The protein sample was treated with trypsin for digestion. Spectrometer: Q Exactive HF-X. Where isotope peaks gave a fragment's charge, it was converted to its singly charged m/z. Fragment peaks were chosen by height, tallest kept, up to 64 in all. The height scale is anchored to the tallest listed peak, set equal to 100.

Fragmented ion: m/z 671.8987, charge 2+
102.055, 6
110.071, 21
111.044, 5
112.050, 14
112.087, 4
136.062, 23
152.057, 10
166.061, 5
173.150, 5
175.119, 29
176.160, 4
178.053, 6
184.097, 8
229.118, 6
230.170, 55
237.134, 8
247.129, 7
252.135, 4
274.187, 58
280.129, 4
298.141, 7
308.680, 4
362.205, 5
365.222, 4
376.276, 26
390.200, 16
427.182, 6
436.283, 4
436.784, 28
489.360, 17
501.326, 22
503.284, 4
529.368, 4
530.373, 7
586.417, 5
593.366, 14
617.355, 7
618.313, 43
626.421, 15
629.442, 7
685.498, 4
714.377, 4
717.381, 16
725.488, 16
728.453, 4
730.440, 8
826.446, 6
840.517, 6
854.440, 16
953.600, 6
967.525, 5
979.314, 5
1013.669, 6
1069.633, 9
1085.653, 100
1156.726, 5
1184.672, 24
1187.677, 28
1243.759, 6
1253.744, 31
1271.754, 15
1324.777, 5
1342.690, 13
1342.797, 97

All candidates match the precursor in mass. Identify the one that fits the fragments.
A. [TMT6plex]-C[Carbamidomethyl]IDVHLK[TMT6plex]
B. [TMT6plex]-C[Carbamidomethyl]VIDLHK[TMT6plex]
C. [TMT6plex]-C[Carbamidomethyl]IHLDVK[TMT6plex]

Selected: A, [TMT6plex]-C[Carbamidomethyl]IDVHLK[TMT6plex]. Ion types: b and y; matched: 12 for A, 6 for B and 6 for C.

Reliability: very high, 99%
Fragment annotation:
mz,ion
1342.80,parent
230.17,whole tag
618.31,b3
376.28,y1
110.07,immonium H
489.36,y2
717.38,b4
390.20,b1
725.49,y4
854.44,b5
626.42,y3
826.45,a5
953.60,y6
840.52,y5
967.53,b6
362.21,a1
503.28,b2